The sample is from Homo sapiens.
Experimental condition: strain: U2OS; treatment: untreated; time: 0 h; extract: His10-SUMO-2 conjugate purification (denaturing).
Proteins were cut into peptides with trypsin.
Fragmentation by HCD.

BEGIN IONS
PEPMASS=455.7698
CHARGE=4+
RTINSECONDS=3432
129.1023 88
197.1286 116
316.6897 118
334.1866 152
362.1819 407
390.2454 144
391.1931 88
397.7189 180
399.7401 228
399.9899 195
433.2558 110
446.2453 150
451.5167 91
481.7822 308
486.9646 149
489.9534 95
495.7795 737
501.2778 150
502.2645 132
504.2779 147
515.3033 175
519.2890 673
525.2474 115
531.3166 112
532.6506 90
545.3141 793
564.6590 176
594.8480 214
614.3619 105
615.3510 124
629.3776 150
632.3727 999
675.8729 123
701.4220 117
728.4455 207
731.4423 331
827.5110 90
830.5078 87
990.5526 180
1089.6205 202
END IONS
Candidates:
1) [Gln->pyro-Glu]-QLHYLRPVVVLERSK | 99%
Elemental formula: C84H138N24O21
Theoretical neutral mass: 1819.0468 Da
Intensity explained: 80%
Bond coverage: 10 of 14
Protein's organism: Homo sapiens
Measured neutral mass: 1819.050 Da
Annotation:
129.1023 → y1-H2O
197.1286 → a2
316.6897 → y5^2+
334.1866 → a3
362.1819 → b3
390.2454 → y3
397.7189 → b6^2+
399.7401 → y13^4+
399.9899 → y13^4+ M+1
433.2558 → internal-YLR
446.2453 → b7^2+
451.5167 → precursor-NH3^4+
486.9646 → y12^3+
495.7795 → b8^2+
501.2778 → y4-H2O
502.2645 → y4-NH3
519.2890 → y4
525.2474 → b4
532.6506 → y13^3+
545.3141 → b9^2+
594.8480 → b10^2+
614.3619 → y5-H2O
615.3510 → y5-NH3
632.3727 → y5
731.4423 → y6
830.5078 → y7
990.5526 → b8
1089.6205 → b9